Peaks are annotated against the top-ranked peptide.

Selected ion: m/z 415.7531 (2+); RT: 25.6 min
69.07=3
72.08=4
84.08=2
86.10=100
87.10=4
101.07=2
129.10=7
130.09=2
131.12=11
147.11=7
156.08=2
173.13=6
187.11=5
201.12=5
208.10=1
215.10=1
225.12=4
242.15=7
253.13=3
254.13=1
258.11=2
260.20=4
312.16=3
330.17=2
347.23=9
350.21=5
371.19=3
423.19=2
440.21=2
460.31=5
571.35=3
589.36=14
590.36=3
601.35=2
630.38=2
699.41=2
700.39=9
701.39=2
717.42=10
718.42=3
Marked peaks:
86.10 imm. L/I
129.10 y1-H2O
147.11 y1
242.15 y2-H2O
258.11 b2
260.20 y2
371.19 b3
460.31 y4
571.35 b5
Assignment: EKLEALK (0.65); else LTDLQIK (0.15)
The fragments do not clearly separate these candidates.
Observed mass: 829.492 Da

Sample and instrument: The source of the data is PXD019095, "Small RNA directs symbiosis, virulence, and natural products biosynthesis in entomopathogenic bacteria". Organism(s): Photorhabdus laumondii. Protease for the digest: trypsin. Acquisition instrument: Q Exactive. Fragment m/z values are accurate only to about 0.5.